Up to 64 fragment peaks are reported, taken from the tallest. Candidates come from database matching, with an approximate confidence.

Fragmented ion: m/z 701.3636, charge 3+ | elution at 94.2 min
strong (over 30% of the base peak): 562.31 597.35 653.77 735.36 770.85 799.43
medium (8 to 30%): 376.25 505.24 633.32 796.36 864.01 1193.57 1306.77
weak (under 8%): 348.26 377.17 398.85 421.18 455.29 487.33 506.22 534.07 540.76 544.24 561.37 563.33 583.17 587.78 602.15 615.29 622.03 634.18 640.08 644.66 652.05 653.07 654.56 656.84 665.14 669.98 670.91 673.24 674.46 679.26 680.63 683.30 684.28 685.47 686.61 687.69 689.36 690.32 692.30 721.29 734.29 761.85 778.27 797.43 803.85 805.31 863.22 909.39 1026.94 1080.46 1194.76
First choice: (+229.16)-ELAMMC(+57.02)DIIYAGEK(+229.16) - 0.99
Modifications: a TMT 6/10/11-plex tag on the N-terminus, carbamidomethylation on C6 and a TMT 6/10/11-plex tag on K14 | Elemental formula: C86[13C]8H154N18[15N]2O27S3 | Monoisotopic mass: 2101.0664 Da | Error: +1.2 ppm | Explained intensity: 87% | From protein: Enoyl-CoA hydratase, mitochondrial (Echs1, Q8BH95) | Protein's organism: Mus musculus | Observed mass: 2101.069 Da | Cleavage: one end was not made by the enzyme | Order taken from the database: E1-M4, C6-D7
Identified fragments:
mz,ion
376.25,y1
377.17,y1+i
398.85,y5²⁺
505.24,y2
506.22,y2+i
540.76,b7²⁺
544.24,y3-H2O
562.31,y3
563.33,y3+i
597.35,b8²⁺
615.29,y4-H2O
633.32,y4
634.18,y4+i
653.77,b9²⁺
674.46,b4
735.36,b10²⁺
770.85,b11²⁺
796.36,y5
797.43,y5+i
799.43,b12²⁺
805.31,b5
864.01,b13²⁺
909.39,y6
1080.46,b7
1193.57,b8
1194.76,b8+i
1306.77,b9

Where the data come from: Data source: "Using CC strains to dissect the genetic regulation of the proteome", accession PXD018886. Sample origin: Mus musculus. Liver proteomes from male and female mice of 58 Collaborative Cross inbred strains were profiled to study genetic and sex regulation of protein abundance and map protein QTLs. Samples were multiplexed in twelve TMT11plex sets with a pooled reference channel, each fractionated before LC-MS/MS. The sample: material: liver; strain: Collaborative Cross inbred strains (mixed); mixed: 10 Collaborative Cross mice of both sexes plus pooled reference channel. Protein cleavage by trypsin. Fragmentation: CID; instrument: Orbitrap Fusion Lumos. Expect fragment mass errors of up to 0.5 m/z.